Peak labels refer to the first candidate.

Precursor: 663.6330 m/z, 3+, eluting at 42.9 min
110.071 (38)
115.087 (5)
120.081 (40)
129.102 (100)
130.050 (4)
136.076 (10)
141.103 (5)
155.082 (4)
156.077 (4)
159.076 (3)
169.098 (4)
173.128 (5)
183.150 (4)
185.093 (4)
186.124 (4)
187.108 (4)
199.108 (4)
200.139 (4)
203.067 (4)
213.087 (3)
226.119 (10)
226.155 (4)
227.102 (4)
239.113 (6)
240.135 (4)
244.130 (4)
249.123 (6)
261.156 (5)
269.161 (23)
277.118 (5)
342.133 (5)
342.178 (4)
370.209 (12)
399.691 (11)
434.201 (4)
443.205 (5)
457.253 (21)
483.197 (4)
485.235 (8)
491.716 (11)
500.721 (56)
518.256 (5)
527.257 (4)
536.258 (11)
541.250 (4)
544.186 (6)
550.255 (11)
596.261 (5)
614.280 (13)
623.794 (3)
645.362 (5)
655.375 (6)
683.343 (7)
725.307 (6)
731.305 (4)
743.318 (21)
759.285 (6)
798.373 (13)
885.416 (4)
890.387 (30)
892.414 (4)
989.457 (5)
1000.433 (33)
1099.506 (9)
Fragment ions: 269.161: y2 +HL; 370.209: y3 +T; 485.235: y4 +D; 614.280: y5 +E; 743.318: y6 +E; 890.387: y7 +F; 989.457: y8 +V; 596.261: y10^2 +SD; 186.124: b2 +GK; 457.253: b4 +RD; 683.343: b6 +PE; 342.178: b6^2; 798.373: b7 +D; 399.691: b7^2; 885.416: b8 +S; 443.205: b8^2; 1000.433: b9 +D; 500.721: b9^2; 1099.506: b10 +V; 550.255: b10^2; 623.794: b11^2 +F; 725.307: y6-H2O; 169.098: b2-NH3; 434.201: b8-H2O^2; 491.716: b9-H2O^2; 541.250: b10-H2O^2; 185.093: int DP-CO; 199.108: int PE-CO; 203.067: int DS; 213.087: int DP; 227.102: int PE; 239.113: int TH; 249.123: int FE-CO; 277.118: int FE; 342.133: int DPE; 544.186: int PEDSD; 110.071: H immonium; 120.081: F immonium
Best hit: GKRDPEDSDVFEEDTHL (99%)
Mods: none
Monoisotopic mass: 1987.8759 Da
Mass error: +0.6 ppm
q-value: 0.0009
From protein: Podocalyxin-like protein 2 (PODXL2, Q9NZ53)
Position in protein: 589-605
Neutral mass: 1987.877 Da
Residues whose order the peaks leave open: G1-K2, R3-D4, P5-E6, H16-L17

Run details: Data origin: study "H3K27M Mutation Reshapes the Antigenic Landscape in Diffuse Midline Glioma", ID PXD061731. Origin (species): Homo sapiens. Data were acquired on peptides that had not been treated with a protease. Which instrument and fragmentation? Orbitrap Exploris 480 and HCD.